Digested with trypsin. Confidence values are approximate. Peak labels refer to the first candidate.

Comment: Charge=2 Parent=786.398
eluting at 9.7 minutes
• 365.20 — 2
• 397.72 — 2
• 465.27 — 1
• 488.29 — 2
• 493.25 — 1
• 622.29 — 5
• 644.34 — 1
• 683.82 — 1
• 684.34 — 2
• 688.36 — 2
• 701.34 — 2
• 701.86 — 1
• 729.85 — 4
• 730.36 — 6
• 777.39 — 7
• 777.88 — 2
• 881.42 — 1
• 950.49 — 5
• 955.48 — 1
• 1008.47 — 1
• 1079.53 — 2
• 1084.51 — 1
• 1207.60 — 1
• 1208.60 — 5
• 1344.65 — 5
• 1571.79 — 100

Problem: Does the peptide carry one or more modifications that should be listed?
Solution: No, there is none to report.

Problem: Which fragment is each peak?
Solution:
- b4, 365.20
- y4, 488.29
- b6, 493.25
- b7, 622.29
- y6, 688.36
- y13++, 701.34
- y14++, 729.85
- parent-H2O++, 777.39
- parent-NH3++, 777.88
- y8, 950.49
- b10, 955.48
- y9, 1079.53
- b11, 1084.51
- y11, 1207.60
- y12, 1344.65
- parent, 1571.79

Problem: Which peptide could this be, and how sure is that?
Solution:
  IGGHGAEYVAEALER: 99%

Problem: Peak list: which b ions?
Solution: b4, b6, b7, b10 and b11.

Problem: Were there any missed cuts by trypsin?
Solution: None present.

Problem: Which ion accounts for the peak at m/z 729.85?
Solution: Identity of m/z 729.85: y14++ - the last 14 residues (GGHGAEYVAEALER), charge 2+.